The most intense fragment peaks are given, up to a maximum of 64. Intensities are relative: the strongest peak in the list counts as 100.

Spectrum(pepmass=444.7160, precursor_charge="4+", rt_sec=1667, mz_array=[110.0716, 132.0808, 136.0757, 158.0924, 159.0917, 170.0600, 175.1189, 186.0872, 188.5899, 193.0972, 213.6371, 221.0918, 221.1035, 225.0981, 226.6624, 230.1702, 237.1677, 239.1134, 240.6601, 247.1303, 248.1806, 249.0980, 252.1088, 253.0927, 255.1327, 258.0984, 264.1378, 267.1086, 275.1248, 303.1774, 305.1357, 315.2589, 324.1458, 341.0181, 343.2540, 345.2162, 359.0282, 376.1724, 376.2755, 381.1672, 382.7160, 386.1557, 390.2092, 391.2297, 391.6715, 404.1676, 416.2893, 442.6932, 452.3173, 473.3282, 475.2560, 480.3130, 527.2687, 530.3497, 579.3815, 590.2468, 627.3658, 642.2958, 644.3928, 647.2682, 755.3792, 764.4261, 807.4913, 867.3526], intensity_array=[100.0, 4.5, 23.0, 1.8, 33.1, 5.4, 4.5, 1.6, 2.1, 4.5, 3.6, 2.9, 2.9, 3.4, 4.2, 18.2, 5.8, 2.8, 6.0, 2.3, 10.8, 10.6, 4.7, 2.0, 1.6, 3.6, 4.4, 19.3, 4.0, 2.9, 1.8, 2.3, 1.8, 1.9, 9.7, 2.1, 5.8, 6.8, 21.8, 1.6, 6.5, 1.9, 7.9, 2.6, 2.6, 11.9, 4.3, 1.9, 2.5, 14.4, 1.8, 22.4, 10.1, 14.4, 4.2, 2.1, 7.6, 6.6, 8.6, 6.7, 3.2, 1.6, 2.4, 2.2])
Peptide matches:
1. [+42.0106]-SHHWGYGQHNGPK[+229.1629]	0.99
Chemical formula: C77[13C]4H111N24[15N]O21
Monoisotopic mass: 1774.8491 Da
Error: -8.0 ppm
Intensity explained: 70%
Source protein: Carbonic anhydrase (CA2, A0A3Q2HMG5)
Observed mass: 1774.835 Da
Residues whose order the peaks leave open: S1-H2, Y6-G7
Annotated peaks:
immonium H 110.0716
immonium Y 136.0757
internal GQ-CO 158.0924
immonium W 159.0917
internal GQ 186.0872
internal GY-CO 193.0972
internal GY 221.0918
cleaved tag 230.1702
y2²⁺ 237.1677
a2 239.1134
internal HH-CO 247.1303
b2-H2O 249.0980
internal HN 252.1088
b2 267.1086
internal HH 275.1248
internal HW 324.1458
a3 376.1724
y1 376.2755
internal HWG 381.1672
y5-NH3²⁺ 382.7160
b3-H2O 386.1557
y5²⁺ 391.2297
b3 404.1676
y2 473.3282
y7-NH3²⁺ 475.2560
y3 530.3497
b4 590.2468
y4-NH3 627.3658
y4 644.3928
b5 647.2682
y11²⁺ 755.3792
y5-NH3 764.4261
b7 867.3526

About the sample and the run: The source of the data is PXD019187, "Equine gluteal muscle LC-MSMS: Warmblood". The analysed material came from Equus caballus. Sample details: strain: Warmblood; material: gluteus medius muscle; mixed groups: myofibrillar myopathy and control horses in one TMT10 set; extract: RIPA buffer protein extract, tryptic peptides. Digestion: trypsin. The mass spectrometer was Q Exactive HF.